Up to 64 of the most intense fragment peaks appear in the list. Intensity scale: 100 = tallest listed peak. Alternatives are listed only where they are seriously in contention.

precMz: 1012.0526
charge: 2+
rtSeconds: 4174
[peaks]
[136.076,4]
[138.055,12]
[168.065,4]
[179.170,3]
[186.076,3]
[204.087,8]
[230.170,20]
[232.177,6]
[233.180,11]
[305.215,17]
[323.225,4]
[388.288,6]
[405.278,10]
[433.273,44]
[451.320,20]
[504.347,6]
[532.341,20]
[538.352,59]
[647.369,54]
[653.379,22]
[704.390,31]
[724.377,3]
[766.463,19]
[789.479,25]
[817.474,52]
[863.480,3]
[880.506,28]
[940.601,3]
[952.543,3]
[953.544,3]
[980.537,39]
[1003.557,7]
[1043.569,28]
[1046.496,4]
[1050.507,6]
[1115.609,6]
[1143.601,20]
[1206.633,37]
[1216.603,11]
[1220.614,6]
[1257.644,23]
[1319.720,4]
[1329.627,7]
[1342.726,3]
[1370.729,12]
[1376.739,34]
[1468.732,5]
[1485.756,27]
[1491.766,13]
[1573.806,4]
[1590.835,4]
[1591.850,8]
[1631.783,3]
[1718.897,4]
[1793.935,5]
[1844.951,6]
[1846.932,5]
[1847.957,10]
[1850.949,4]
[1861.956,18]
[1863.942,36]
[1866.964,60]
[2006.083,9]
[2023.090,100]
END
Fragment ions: 2023.09 -> p | 538.35 -> y2 | 647.37 -> b3 | 817.47 -> b5 | 433.27 -> b1 | 980.54 -> b6 | 1206.63 -> y7 | 1376.74 -> y9 | 704.39 -> b4 | 880.51 -> y5 | 1043.57 -> y6 | 1485.76 -> b10 | 789.48 -> a5 | 1257.64 -> b8 | 653.38 -> y3 | 532.34 -> b2 | 1143.60 -> b7 | 451.32 -> y1 | 766.46 -> y4 | 305.22 -> intact tag | 1491.77 -> y10 | 1370.73 -> b9 | 405.28 -> a1 | 504.35 -> a2 | 1115.61 -> a7 | 1468.73 -> b10-17 | 1573.81 -> y11-17 | 136.08 -> immonium Y | 1319.72 -> y8 | 1590.84 -> y11 | 863.48 -> y5-17 | 1342.73 -> a9 | 953.54 -> a6 M+1 | 952.54 -> a6
Leading candidate: (tmtpro)-QVDGIYYNLDSK(tmtpro)
Confidence: 99%
PTMs: a TMTpro tag on the N-terminus and a TMTpro tag on K12
Calculated mass: 2022.0919 Da
Precursor error: -0.6 ppm
Share of listed intensity explained: 73%
Bond coverage: 11 of 11
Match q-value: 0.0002

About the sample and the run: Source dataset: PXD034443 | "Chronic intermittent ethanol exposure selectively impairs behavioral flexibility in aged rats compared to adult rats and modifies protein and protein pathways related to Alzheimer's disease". organism=Rattus norvegicus. Sample details: material: hippocampus; time: aged (70 weeks old at start); tmt mix: ethanol gavage and water gavage rats; fraction: 1. Enzyme: trypsin. Spectra from Q Exactive HF.